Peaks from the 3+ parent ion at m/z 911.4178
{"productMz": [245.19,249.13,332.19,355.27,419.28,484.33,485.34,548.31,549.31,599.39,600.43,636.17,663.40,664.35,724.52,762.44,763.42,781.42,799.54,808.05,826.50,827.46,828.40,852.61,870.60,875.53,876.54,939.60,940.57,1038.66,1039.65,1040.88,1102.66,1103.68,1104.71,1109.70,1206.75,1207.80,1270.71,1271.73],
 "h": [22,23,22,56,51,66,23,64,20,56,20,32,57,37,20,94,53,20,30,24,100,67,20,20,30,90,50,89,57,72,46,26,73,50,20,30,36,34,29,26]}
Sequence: ALLGEDSLASEFDNPAYLYDEPM(+15.99)R (0.99)
Mods: oxidation on M23
Molecular formula: C120H178N28O43S
Calculated mass: 2731.2323 Da
Precursor error: -0.3 ppm
Matched intensity: 60%
Backbone bonds with an ion: 12 of 23
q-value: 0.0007
Measured neutral mass: 2731.232 Da
Ion assignments: y3 419.28; y4 548.31; y5 663.40; y5++ 332.19; y6 826.50; y7 939.60; y8 1102.66; y10 1270.71; y10++ 636.17; b4 355.27; b5 484.33; b6 599.39; b8 799.54; b9 870.60; b8-H2O 781.42; b9-H2O 852.61; b5 M+1 485.34; y4 M+1 549.31; b6 M+1 600.43; y6 M+1 827.46; y7 M+1 940.57; y8 M+1 1103.68; y10 M+1 1271.73

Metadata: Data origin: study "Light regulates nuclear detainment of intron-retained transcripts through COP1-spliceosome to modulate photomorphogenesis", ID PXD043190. Material from Arabidopsis thaliana was analysed. Conditions of this sample: genotype: DCS4 overexpression (Flag tag); treatment: immunoprecipitation bait DCS4 (Flag tag). Enzyme used for proteolysis: trypsin. Note that the data were acquired on Orbitrap Fusion with HCD fragmentation. Fragments were measured at unit resolution, so match them within 0.5 m/z.